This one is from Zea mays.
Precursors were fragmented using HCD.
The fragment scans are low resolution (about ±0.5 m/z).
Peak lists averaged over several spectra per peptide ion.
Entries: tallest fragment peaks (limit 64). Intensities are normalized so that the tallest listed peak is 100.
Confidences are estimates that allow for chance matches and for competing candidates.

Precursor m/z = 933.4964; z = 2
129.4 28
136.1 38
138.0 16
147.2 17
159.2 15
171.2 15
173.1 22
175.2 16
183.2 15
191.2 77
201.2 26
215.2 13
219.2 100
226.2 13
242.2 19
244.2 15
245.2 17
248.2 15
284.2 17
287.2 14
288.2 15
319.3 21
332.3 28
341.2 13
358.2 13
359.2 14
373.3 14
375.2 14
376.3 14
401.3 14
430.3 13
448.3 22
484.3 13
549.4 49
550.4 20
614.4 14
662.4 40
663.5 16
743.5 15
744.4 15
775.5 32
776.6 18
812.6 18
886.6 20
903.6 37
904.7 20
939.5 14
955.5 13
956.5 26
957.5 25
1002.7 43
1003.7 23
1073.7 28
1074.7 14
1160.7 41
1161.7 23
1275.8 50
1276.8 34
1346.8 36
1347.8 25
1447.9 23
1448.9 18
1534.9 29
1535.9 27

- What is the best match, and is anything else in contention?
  {"AFLSTADSAVQLLTEATK": "very strong"}

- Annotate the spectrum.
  {"147.2": "y1", "191.2": "a2", "201.2": "b2-H2O", "219.2": "b2", "248.2": "y2", "319.3": "y3", "332.3": "b3", "401.3": "b4-H2O", "430.3": "y4-H2O", "448.3": "y4", "549.4": "y5", "550.4": "y5 iso1", "662.4": "y6", "663.5": "y6 iso1", "775.5": "y7", "776.6": "y7 iso1", "886.6": "y8-NH3", "903.6": "y8", "904.7": "y8 iso1", "1002.7": "y9", "1003.7": "y9 iso1", "1073.7": "y10", "1074.7": "y10 iso1", "1160.7": "y11", "1161.7": "y11 iso1", "1275.8": "y12", "1276.8": "y12 iso1", "1346.8": "y13", "1347.8": "y13 iso1", "1447.9": "y14", "1448.9": "y14 iso1", "1534.9": "y15", "1535.9": "y15 iso1"}

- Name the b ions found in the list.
  b2 and b3.